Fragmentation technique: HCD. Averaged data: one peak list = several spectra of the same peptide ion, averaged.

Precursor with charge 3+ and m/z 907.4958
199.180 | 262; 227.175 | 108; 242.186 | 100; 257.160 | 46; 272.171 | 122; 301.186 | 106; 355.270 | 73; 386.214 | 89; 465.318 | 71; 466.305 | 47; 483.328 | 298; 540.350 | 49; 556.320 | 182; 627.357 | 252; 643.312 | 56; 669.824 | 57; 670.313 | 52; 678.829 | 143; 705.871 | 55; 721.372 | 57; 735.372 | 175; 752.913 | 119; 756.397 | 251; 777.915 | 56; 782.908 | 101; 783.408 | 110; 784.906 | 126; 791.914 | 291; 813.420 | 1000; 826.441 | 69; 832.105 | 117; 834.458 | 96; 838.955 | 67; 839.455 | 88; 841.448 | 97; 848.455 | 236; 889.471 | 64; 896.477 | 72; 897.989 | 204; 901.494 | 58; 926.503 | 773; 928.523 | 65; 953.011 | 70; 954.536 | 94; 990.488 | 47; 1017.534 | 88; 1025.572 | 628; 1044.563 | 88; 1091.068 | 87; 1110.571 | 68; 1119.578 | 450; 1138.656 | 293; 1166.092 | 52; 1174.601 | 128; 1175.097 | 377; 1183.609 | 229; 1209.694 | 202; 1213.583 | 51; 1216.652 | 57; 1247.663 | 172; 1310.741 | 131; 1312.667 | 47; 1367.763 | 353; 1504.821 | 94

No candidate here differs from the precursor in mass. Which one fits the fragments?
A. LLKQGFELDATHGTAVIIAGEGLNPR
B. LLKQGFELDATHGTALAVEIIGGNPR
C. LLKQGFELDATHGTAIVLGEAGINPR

C, peptide LLKQGFELDATHGTAIVLGEAGINPR. How many b and y ions match? 31 for A, 28 for B and 33 for C.

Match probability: 99%
Assignments: y2+ at 272.171 | y3+ at 386.214 | y5+ at 556.320 | y6+ at 627.357 | y7+ at 756.397 | y8+ at 813.420 | y9+ at 926.503 | y10+ at 1025.572 | y11+ at 1138.656 | y12+ at 1209.694 | y13+ at 1310.741 | y14+ at 1367.763 | y15+ at 1504.821 | y15++ at 752.913 | y17++ at 838.955 | y18++ at 896.477 | y19++ at 953.011 | y20++ at 1017.534 | y21++ at 1091.068 | y22++ at 1119.578 | y23++ at 1183.609 | y24++ at 1247.663 | y24+++ at 832.105 | b2+ at 227.175 | b3+ at 355.270 | b4+ at 483.328 | b5+ at 540.350 | b9+ at 1044.563 | b11+ at 1216.652 | b13++ at 705.871 | b15++ at 791.914 | b16++ at 848.455 | b17++ at 897.989 | b18++ at 954.536 | y22-H2O++ at 1110.571 | y23-H2O++ at 1174.601 | y23-NH3++ at 1175.097 | b4-H2O+ at 465.318 | b4-NH3+ at 466.305 | b15-H2O++ at 782.908 | b16-H2O++ at 839.455 | b17-NH3++ at 889.471 | a2+ at 199.180 | precursor-H2O+++ at 901.494 | internal LK at 242.186 | internal KQ at 257.160 | b15-H2O++ isotope at 783.408